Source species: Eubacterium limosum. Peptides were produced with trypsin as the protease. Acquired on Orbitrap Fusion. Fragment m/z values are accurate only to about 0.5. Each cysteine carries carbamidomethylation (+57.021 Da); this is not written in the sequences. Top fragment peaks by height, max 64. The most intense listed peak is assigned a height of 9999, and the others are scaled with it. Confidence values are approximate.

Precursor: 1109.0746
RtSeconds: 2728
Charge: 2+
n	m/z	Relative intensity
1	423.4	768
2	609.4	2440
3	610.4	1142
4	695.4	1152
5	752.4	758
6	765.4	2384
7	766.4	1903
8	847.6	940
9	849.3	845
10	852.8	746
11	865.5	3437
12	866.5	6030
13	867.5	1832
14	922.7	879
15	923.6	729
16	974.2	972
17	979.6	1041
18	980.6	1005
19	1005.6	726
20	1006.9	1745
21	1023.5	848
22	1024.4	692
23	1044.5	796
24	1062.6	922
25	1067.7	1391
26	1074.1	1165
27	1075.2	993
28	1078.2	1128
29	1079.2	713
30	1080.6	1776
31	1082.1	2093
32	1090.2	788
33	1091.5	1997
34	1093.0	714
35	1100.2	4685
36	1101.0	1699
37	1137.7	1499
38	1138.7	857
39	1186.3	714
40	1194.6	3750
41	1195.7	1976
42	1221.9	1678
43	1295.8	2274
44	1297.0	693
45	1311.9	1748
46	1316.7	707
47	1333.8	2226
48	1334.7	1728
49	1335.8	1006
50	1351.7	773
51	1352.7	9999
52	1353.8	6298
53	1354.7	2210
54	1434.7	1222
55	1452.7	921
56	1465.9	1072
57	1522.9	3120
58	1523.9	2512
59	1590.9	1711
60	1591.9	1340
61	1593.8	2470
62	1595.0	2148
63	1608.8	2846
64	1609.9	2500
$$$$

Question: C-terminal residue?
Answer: Lysine [K].

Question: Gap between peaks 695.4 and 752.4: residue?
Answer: gap=57.0; residue=glycine (G); residue mass=57.0

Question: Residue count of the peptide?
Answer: Number of residues: 22.

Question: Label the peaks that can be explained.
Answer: 1352.7 = y14; 1353.8 = y14+i; 866.5 = y8; 1100.2 = prec-H2O²⁺; 1194.6 = y12; 865.5 = b8; 1522.9 = y16; 1608.8 = b17; 1523.9 = y16+i; 1609.9 = b17+i; 1593.8 = y17; 609.4 = y5; 765.4 = y7; 1295.8 = y13; 1333.8 = b14-H2O; 1595.0 = y17+i; 1195.7 = y12+i; 867.5 = y8+i; 1080.6 = y10; 1590.9 = b17-H2O; 1137.7 = y11; 1591.9 = b17-H2O+i; 1434.7 = b15-H2O; 695.4 = b6; 610.4 = y5+i; 1465.9 = y15; 979.6 = y9; 847.6 = b8-H2O; 1062.6 = y10-H2O or b11-H2O; 1452.7 = b15; 922.7 = b9; 1138.7 = y11+i; 1023.5 = b10; 1351.7 = b14; 423.4 = y3; 752.4 = b7; 1005.6 = b10-H2O; 1297.0 = y13+i; 1024.4 = b10+i

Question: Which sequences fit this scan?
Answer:
- VDYFVAGIGTGGTITGVGEYLK (0.99)

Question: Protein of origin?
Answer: Cysteine synthase (B2M23_08270, A0AAC9QTX2), residues 173 to 194 (other genes whose proteins hold it: 2).

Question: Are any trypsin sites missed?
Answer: It has none.